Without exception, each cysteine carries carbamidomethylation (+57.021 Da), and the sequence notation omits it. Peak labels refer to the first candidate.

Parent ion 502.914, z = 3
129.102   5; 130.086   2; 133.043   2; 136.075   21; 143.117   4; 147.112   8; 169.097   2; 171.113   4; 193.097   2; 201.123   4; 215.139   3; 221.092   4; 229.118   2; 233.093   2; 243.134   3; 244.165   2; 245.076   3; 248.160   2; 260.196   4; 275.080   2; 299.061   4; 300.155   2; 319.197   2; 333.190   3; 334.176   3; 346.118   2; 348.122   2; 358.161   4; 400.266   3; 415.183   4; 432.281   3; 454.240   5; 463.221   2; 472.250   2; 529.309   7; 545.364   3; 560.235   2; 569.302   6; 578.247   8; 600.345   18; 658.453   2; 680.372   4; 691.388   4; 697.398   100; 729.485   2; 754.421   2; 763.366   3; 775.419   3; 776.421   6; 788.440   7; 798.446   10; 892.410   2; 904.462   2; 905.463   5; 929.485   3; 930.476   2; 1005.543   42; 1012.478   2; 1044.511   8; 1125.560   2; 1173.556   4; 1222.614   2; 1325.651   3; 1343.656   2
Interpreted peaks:
y1-H2O 129.102
y1-NH3 130.086
Y immonium 136.075
GL-CO internal 143.117
y1 147.112
PA internal 169.097
GL internal 171.113
a2 193.097
LE-CO internal 215.139
b2 221.092
MT internal 233.093
LE internal 243.134
y2 244.165
ED internal 245.076
GLE internal 300.155
b3 334.176
DMT internal 348.122
LED internal 358.161
y3 400.266
GLED internal 415.183
PAER internal 454.240
b4 463.221
y4 529.309
b5-H2O 560.235
b5 578.247
y5 600.345
y6-NH3 680.372
y6 697.398
y7 798.446
y8 929.485
y9 1044.511
y10 1173.556
y12-H2O 1325.651
y12 1343.656
Proposed sequence: YGLEDMTPAERPK
P(correct): 0.99
Modifications: none | Elemental formula: C65H103N17O22S | Explained intensity: 66% | Bonds covered: 12 of 12 | Precursor neutral mass: 1505.720 Da | Residues the ladder does not order: none

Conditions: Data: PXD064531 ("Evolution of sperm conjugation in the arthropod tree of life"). Sample conditions: organism: Cuerna striata; material: spermatostyles (pooled from several males); extract: SDS-PAGE gel slice, in-gel tryptic digest; fraction: gel slice 3. Enzyme used for proteolysis: trypsin. The instrument used was Orbitrap Fusion Lumos.